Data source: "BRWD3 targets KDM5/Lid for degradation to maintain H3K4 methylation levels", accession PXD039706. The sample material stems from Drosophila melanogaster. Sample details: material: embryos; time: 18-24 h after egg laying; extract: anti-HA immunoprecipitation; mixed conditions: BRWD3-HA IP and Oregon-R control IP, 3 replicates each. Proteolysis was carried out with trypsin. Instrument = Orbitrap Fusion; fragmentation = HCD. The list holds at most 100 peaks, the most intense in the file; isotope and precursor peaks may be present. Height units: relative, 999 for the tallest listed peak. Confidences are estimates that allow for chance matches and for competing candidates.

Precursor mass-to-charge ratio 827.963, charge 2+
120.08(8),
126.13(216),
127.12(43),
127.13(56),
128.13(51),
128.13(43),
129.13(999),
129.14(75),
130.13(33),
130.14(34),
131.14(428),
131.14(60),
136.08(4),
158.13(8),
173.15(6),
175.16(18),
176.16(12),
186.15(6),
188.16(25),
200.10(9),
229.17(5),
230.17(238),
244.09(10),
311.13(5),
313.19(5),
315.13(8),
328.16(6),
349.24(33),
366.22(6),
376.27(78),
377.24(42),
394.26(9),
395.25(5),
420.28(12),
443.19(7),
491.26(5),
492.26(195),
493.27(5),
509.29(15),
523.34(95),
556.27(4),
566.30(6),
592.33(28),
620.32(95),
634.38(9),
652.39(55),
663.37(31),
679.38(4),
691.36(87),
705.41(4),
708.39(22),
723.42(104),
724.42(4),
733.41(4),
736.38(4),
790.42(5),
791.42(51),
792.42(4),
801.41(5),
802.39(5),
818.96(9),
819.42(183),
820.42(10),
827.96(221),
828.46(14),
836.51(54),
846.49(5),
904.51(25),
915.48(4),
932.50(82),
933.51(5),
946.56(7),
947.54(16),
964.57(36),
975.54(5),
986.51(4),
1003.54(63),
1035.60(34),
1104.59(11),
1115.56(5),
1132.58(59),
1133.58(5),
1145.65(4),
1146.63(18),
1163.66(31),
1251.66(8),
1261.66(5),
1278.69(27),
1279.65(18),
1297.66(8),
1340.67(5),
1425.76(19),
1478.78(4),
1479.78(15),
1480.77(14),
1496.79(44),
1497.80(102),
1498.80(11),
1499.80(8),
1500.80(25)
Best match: (tmt)-FDQAQIAEFK(tmt)
Match confidence: 0.99
PTMs: a TMT 6/10/11-plex tag on the N-terminus and a TMT 6/10/11-plex tag on K10
Theoretical neutral mass: 1653.9132 Da
Explained intensity: 90%
Bond coverage: 9 of 9
Protein's organism: Drosophila melanogaster
Precursor neutral mass: 1653.911 Da
Specificity: one end was not made by the enzyme
Stretches of unproven order: none
Identified fragments:
imm F: 120.08
reporter ion: 126.13
reporter ion: 127.12
reporter ion: 127.13
reporter ion: 128.13
reporter ion: 128.13
reporter ion: 129.13
reporter ion: 129.14
reporter ion: 130.13
reporter ion: 130.14
reporter ion: 131.14
reporter ion: 131.14
int(QA): 200.10
whole tag: 230.17
int(DQ): 244.09
int(AQI): 313.19
int(DQA): 315.13
int(QAQ): 328.16
a1: 349.24
y1: 376.27
b1: 377.24
int(DQAQ): 443.19
b2: 492.26
b2 iso1: 493.27
y2: 523.34
a3: 592.33
b3: 620.32
y3-H2O: 634.38
y3: 652.39
a4: 663.37
b4: 691.36
y4-H2O: 705.41
y4: 723.42
y4 iso1: 724.42
a5: 791.42
b5-H2O: 801.41
b5-NH3: 802.39
parent-H2O(2+): 818.96
b5: 819.42
b5 iso1: 820.42
parent(2+): 827.96
parent(2+) iso1: 828.46
y5: 836.51
a6: 904.51
b6-NH3: 915.48
b6: 932.50
b6 iso1: 933.51
y6-H2O: 946.56
y6-NH3: 947.54
y6: 964.57
a7: 975.54
b7-NH3: 986.51
b7: 1003.54
y7: 1035.60
a8: 1104.59
b8-NH3: 1115.56
b8: 1132.58
b8 iso1: 1133.58
y8-H2O: 1145.65
y8-NH3: 1146.63
y8: 1163.66
a9: 1251.66
y9: 1278.69
b9: 1279.65